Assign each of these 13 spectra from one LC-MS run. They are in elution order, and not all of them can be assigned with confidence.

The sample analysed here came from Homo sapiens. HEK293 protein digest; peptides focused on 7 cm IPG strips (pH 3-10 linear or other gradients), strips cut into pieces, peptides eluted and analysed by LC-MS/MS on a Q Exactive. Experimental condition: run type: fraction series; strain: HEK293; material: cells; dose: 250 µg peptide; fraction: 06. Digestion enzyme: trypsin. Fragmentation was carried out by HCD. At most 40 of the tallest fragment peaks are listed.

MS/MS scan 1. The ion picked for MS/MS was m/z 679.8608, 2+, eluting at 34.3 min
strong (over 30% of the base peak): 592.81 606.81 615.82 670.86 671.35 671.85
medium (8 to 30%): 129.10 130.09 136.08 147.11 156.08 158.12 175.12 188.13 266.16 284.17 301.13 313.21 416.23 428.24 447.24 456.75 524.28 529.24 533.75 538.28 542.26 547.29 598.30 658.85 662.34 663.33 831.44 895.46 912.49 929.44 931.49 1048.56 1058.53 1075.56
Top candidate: RRDEELIYHK (prob. 99%)
Fragment ions: y1-H2O at 129.10, y1-NH3 at 130.09, Y immonium at 136.08, y1 at 147.11, y2-H2O at 266.16, y2 at 284.17, YH internal at 301.13, b2 at 313.21, b3 at 428.24, y3 at 447.24, b7++ at 456.75, b8++ at 538.28, y9-H2O++ at 592.81, b9-NH3++ at 598.30, b9++ at 606.81, prec-H2O++ at 670.86, prec-NH3++ at 671.35, b7-NH3 at 895.46, b7 at 912.49, y7 at 931.49, b8-NH3 at 1058.53, b8 at 1075.56

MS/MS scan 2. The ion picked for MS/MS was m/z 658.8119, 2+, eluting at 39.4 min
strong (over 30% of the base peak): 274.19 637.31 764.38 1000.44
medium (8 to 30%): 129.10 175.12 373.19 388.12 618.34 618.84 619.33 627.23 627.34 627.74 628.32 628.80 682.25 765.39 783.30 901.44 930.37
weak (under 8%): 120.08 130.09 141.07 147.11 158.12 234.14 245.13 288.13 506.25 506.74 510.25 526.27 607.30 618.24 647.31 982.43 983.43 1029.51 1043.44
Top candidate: [Carbamyl]-PFQHHTHDVR (prob. 99%)
Fragment ions: F immonium at 120.08, b1 at 141.07, y1 at 175.12, y2 at 274.19, b2 at 288.13, y8-H2O++ at 506.25, y8-NH3++ at 506.74, y4 at 526.27, y6 at 764.38, y7 at 901.44, y8 at 1029.51, b8 at 1043.44

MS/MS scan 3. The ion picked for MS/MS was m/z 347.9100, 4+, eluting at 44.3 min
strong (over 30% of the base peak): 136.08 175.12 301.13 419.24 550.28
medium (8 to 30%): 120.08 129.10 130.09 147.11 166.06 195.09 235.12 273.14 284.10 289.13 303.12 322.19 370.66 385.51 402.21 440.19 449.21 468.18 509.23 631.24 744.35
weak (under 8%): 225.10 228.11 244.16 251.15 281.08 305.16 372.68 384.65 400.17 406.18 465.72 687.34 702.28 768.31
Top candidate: AYHSGEGHMPFR (prob. 99%)
Fragment ions: F immonium at 120.08, Y immonium at 136.08, y1 at 175.12, GH internal at 195.09, HS internal at 225.10, YH-CO internal at 273.14, YH internal at 301.13, y2-NH3 at 305.16, y2 at 322.19, y6++ at 372.68, y10+++ at 385.51, y3-NH3 at 402.21, y3 at 419.24, y8++ at 465.72, y9++ at 509.23, y4 at 550.28, y5 at 687.34, b7 at 702.28, y6 at 744.35

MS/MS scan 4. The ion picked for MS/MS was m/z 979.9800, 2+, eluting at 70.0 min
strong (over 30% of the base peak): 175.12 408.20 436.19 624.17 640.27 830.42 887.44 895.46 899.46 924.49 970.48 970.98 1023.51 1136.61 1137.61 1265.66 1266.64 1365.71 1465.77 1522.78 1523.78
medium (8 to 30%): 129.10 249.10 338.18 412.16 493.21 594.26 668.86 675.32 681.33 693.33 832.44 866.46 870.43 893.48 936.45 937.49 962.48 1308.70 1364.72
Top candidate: SPNHGTVELQGSQTALYR via the M+1 peak (prob. 90%)
Fragment ions: y1 at 175.12, y2 at 338.18, a4 at 408.20, b4 at 436.19, b5 at 493.21, b6 at 594.26, b7-H2O at 675.32, b7 at 693.33, y15++ at 830.42, y16++ at 887.44, y8 at 895.46, prec-H2O++ at 970.48, prec-NH3++ at 970.98, y9 at 1023.51, y10 at 1136.61, y10 isotope at 1137.61, y11 at 1265.66, y12 at 1364.72, y13 at 1465.77, y14 at 1522.78, y14 isotope at 1523.78

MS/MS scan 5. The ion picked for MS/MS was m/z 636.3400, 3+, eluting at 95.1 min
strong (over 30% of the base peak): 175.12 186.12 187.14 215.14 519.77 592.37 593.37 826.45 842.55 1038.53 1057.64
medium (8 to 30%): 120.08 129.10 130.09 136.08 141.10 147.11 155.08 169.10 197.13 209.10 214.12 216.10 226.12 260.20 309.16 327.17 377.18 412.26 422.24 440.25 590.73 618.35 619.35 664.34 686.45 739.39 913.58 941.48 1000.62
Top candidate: LTSQPGATLPN[Deamidated]GHSGLSLR (prob. 90%)
Fragment ions: y1 at 175.12, a2 at 187.14, b2-H2O at 197.13, b2 at 215.14, PGA internal at 226.12, PGAT internal at 327.17, PGATL internal at 440.25, y10++ at 519.77, y15++ at 739.39, y8 at 826.45, y9 at 941.48, y10 at 1038.53

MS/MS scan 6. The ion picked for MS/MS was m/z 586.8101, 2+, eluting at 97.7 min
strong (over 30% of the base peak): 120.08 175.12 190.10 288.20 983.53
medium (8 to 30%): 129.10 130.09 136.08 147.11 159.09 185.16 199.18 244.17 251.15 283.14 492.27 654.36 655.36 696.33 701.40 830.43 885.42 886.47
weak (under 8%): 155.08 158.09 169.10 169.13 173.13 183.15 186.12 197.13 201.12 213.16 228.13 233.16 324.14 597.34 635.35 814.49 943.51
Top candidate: [Acetyl]-FPGQLNADLR (prob. 90%)
Fragment ions: F immonium at 120.08, PG internal at 155.08, y1-NH3 at 158.09, y1 at 175.12, LN internal at 228.13, PGQ internal at 283.14, y2 at 288.20, y9++ at 492.27, y6 at 701.40, y8 at 886.47, y9 at 983.53

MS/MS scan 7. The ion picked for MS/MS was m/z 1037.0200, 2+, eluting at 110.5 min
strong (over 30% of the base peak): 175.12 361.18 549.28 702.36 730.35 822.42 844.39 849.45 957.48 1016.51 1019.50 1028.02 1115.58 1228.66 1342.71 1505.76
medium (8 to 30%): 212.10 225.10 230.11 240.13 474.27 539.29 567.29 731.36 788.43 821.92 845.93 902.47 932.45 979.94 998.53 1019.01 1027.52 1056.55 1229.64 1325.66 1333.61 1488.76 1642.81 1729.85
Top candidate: GATLSHYNIVNNSNILGER via the M+1 peak (prob. 90%)
Fragment ions: y1 at 175.12, b3-H2O at 212.10, SH internal at 225.10, b3 at 230.11, y3 at 361.18, y4 at 474.27, a6 at 539.29, b6-H2O at 549.28, b6 at 567.29, a7 at 702.36, b7 at 730.35, y7 at 788.43, y14++ at 821.92, y14++ isotope at 822.42, b8 at 844.39, y8 at 902.47, b9 at 957.48, y9 at 1016.51, prec-H2O++ at 1027.52, prec-NH3++ at 1028.02, b10 at 1056.55, y10 at 1115.58, y11 at 1228.66, y12 at 1342.71, y13 at 1505.76, y14 at 1642.81, y15 at 1729.85

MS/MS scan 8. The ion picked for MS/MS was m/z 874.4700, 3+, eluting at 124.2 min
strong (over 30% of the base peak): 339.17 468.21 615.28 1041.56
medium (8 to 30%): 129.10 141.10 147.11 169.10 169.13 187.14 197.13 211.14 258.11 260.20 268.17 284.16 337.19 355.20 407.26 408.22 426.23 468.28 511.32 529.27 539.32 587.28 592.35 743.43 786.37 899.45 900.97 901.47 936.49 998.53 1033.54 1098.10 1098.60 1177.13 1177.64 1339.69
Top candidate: APVSALPLAPNHLGGGAVVLGAESHASK via the M+1 peak (prob. 90%)
Fragment ions: y1-H2O at 129.10, a2 at 141.10, y1 at 147.11, b2 at 169.10, PV-CO internal at 169.13, PV internal at 197.13, LP internal at 211.14, GAE internal at 258.11, b3 at 268.17, PVS internal at 284.16, b4-H2O at 337.19, b4 at 355.20, b5-H2O at 408.22, b5 at 426.23, PVSAL internal at 468.28, a6 at 511.32, y5 at 529.27, b6 at 539.32, y8 at 786.37, y9 at 899.45, y19++ at 900.97, y19++ isotope at 901.47, y20++ at 936.49, y10 at 998.53, y22++ at 1041.56, y23++ at 1098.10, y23++ isotope at 1098.60, y25++ at 1177.13, y25++ isotope at 1177.64, y15 at 1339.69

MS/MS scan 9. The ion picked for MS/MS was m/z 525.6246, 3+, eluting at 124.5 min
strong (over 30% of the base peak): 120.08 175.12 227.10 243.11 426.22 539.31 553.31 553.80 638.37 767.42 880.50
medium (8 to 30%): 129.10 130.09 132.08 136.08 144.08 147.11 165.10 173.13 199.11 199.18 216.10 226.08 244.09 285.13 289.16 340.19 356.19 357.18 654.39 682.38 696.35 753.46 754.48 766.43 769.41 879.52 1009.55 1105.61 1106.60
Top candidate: NQLLPELQ[Deamidated]VIHNR (prob. 50%) or N[Deamidated]QLLPELQVIHNR (prob. 30%) or NQ[Deamidated]LLPELQVIHNR (prob. 20%)
Fragment ions, assuming the first: y1 at 175.12, PE-CO internal at 199.11, b2-NH3 at 226.08, PE internal at 227.10, b2 at 243.11, y2 at 289.16, LPE internal at 340.19, b3 at 356.19, y3 at 426.22, y4 at 539.31, y9++ at 553.80, y5 at 638.37, y6 at 767.42, y7 at 880.50, y8 at 1009.55, y9 at 1106.60

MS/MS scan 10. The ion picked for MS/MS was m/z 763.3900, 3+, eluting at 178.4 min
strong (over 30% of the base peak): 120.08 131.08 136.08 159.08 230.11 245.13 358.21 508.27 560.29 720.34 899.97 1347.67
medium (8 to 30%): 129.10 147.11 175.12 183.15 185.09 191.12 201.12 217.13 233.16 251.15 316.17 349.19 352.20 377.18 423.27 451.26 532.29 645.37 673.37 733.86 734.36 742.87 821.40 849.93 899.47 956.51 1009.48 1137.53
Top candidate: SAAFIVTLHPLQSTTPDFWR via the M+1 peak (prob. 90%)
Fragment ions: F immonium at 120.08, a2 at 131.08, b2 at 159.08, y1 at 175.12, VT internal at 201.12, b3 at 230.11, LH internal at 251.15, a4 at 349.19, TLH internal at 352.20, b4 at 377.18, VTLH internal at 451.26, y3 at 508.27, y5 at 720.34, y12-H2O++ at 733.86, y12-NH3++ at 734.36, y12++ at 742.87, y6 at 821.40, y14++ at 849.93, y15++ at 899.47, y15++ isotope at 899.97, y8 at 1009.48, y9 at 1137.53, y11 at 1347.67

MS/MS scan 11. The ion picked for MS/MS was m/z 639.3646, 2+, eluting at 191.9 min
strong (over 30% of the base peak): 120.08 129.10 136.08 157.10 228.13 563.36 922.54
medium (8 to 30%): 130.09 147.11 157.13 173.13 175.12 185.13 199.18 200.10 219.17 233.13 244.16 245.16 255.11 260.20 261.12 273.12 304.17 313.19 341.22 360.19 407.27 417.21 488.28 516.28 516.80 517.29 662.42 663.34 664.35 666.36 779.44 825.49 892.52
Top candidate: [Carbamyl]-LAQPYVGVFLK (prob. 99%)
Fragment ions: F immonium at 120.08, a1 at 129.10, y1-NH3 at 130.09, Y immonium at 136.08, y1 at 147.11, b1 at 157.10, AQ internal at 200.10, b2 at 228.13, PY-CO internal at 233.13, y2 at 260.20, PY internal at 261.12, GVF internal at 304.17, PYV internal at 360.19, y3 at 407.27, PYVGV internal at 516.28, y9-NH3++ at 517.29, y5 at 563.36, y6 at 662.42, y7 at 825.49, y8 at 922.54

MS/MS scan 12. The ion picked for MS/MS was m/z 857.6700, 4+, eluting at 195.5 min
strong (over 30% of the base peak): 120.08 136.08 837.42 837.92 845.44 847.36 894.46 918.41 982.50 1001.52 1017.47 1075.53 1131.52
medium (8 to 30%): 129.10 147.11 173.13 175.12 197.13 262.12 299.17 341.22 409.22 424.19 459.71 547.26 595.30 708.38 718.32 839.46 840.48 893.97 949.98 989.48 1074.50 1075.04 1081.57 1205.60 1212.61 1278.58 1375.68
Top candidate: FRQDGNEAVGGFFSQIGQLYMVHHLWAYR via the M+1 peak (prob. 90%)
Fragment ions: F immonium at 120.08, Y immonium at 136.08, y1 at 175.12, GGF internal at 262.12, QIG internal at 299.17, y3 at 409.22, b7++ at 424.19, b8++ at 459.71, b4 at 547.26, y4 at 595.30, y5 at 708.38, b6 at 718.32, y13++ at 837.42, y13++ isotope at 837.92, y6 at 845.44, b7 at 847.36, y14++ at 893.97, y14++ isotope at 894.46, b8 at 918.41, y7 at 982.50, a9 at 989.48, y16++ at 1001.52, b9 at 1017.47, b10 at 1074.50, y17++ at 1075.04, y8 at 1081.57, b11 at 1131.52, y20++ at 1205.60, y9 at 1212.61, b12 at 1278.58, y10 at 1375.68

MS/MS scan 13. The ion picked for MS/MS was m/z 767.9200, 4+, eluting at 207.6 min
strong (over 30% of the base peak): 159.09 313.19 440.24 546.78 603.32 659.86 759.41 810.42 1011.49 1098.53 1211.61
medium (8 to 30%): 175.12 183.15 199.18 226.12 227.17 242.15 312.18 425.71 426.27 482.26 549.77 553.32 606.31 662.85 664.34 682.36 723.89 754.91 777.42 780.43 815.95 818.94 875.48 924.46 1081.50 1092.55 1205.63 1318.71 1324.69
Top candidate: IPQVTTHWLEILQALLLSSNQELQHR via the M+1 peak (prob. 90%)
Fragment ions: W immonium at 159.09, y1 at 175.12, a2 at 183.15, IL-CO internal at 199.18, PQ internal at 226.12, IL internal at 227.17, LQ internal at 242.15, y2 at 312.18, LQA internal at 313.19, ILQA internal at 426.27, y3 at 440.24, b8++ at 482.26, y9++ at 549.77, y4 at 553.32, b10++ at 603.32, y10++ at 606.31, b11++ at 659.86, y11++ at 662.85, PQVTTH internal at 664.34, y5 at 682.36, y13++ at 754.91, b7-H2O at 759.41, b7 at 777.42, b13++ at 780.43, y6 at 810.42, b14++ at 815.95, y14++ at 818.94, y15++ at 875.48, y7 at 924.46, y8 at 1011.49, y9-NH3 at 1081.50, y9 at 1098.53, b10 at 1205.63, y10 at 1211.61, b11 at 1318.71, y11 at 1324.69